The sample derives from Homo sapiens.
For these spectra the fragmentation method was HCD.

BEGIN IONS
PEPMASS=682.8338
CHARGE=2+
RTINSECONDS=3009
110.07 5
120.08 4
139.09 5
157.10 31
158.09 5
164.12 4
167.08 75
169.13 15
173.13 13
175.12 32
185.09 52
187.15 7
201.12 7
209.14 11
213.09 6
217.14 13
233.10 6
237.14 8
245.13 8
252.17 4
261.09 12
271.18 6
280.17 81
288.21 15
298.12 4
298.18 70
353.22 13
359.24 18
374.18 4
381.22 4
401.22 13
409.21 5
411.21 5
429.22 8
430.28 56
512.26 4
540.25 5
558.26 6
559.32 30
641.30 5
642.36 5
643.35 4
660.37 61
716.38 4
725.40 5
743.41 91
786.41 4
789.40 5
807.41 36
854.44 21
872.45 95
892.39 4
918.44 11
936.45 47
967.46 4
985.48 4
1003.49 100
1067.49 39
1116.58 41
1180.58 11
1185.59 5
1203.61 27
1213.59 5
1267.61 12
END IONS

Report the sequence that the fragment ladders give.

The 2+ precursor ion, m/z 682.8338, has neutral mass 1363.653 Da.

From a start of water plus a proton (19.018), the y ions read from the C-terminal end:
y1 175.12: +156.10 = R
y2 288.21: +113.09 = L/I
y3 359.24: +71.03 = A
y4 430.28: +71.04 = A
y5 559.32: +129.04 = E
y6 660.37: +101.05 = T
y7 807.41: +147.04 = M(+15.99)
y8 936.45: +129.04 = E
y9 1067.49: +131.04 = M
y10 1180.58: +113.09 = L/I
y11 1267.61: +87.03 = S
Delta mass, final y ion to intact peptide (MH+): 97.05 = P

b series, read from the N-terminus, starting from a proton (1.007):
b2 185.09: +184.08 = a gap consistent with P + S
b3 298.18: +113.09 = L/I
b4 429.22: +131.04 = M
b5 558.26: +129.04 = E

PSLMEM(ox)TEAALR matches; calculated mass 1363.648 Da. The mass differences alone cannot distinguish L from I.

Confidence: 0.99
Peak annotations: 175.12 is y1 +R, 288.21 is y2 +L, 359.24 is y3 +A, 430.28 is y4 +A, 559.32 is y5 +E, 660.37 is y6 +T, 807.41 is y7 +M(ox), 936.45 is y8 +E, 1067.49 is y9 +M, 1180.58 is y10 +L, 1267.61 is y11 +S, 185.09 is b2 +PS, 298.18 is b3 +L, 429.22 is b4 +M, 558.26 is b5 +E, 158.09 is y1-NH3, 271.18 is y2-NH3, 642.36 is y6-H2O, 743.41 is y7-CH4SO, 789.40 is y7-H2O, 872.45 is y8-CH4SO, 918.44 is y8-H2O, 1003.49 is y9-CH4SO, 1116.58 is y10-CH4SO, 1203.61 is y11-CH4SO, 167.08 is b2-H2O, 280.17 is b3-H2O, 411.21 is b4-H2O, 540.25 is b5-H2O, 641.30 is b6-CH4SO, 157.10 is a2, 401.22 is a4, 173.13 is int. SL-CO, 201.12 is int. SL, 217.14 is int. LM-CO, 233.10 is int. ME-CO, 245.13 is int. LM, 261.09 is int. ME, 374.18 is int. LME